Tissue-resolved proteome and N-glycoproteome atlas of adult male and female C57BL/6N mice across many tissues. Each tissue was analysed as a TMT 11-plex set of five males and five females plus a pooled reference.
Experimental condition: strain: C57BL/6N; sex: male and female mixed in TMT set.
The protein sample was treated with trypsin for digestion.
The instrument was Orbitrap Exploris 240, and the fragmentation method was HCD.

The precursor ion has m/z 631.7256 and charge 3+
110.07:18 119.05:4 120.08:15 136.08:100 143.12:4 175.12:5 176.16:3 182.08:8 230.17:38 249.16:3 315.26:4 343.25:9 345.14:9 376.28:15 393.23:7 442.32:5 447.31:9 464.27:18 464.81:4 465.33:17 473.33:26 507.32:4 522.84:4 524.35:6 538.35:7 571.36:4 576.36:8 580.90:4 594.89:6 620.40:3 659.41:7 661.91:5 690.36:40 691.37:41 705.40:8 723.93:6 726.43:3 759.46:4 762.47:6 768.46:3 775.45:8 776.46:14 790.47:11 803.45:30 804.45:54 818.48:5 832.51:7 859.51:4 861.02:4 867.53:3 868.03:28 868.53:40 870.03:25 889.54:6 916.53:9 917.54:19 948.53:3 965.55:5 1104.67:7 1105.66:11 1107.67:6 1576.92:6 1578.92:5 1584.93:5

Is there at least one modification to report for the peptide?
Yes, namely a TMT 6/10/11-plex tag on the N-terminus, a TMT 6/10/11-plex tag on K4 and a TMT 6/10/11-plex tag on K10.

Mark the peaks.
y(1) at 376.28; y(2) at 447.31; y(3) at 576.36; y(4) at 705.40; y(5) at 818.48; y(6) at 965.55; y(7)++ at 661.91; y(8)++ at 726.43; b(1) at 343.25; b(2) at 442.32; b(3) at 571.36; b(4)++ at 464.81; b(5)++ at 538.35; b(6)++ at 594.89; b(7)++ at 659.41; b(8)++ at 723.93; b(9)++ at 759.46; a(1) at 315.26; imm(F) at 120.08; whole tag at 230.17

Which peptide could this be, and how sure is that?
(tmt)-LVEK(tmt)FLEEAK(tmt) - very strong, 99%

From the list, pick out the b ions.
b1, b2, b3, b4, b5, b6, b7, b8 and b9.

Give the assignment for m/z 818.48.
Identity of m/z 818.48: y(5) - the last 5 residues (LEEAK), charge 1+.

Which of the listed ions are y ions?
y1, y2, y3, y4, y5, y6, y7 and y8.

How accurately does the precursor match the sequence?
Computed m/z 631.7270, giving -2.2 ppm error.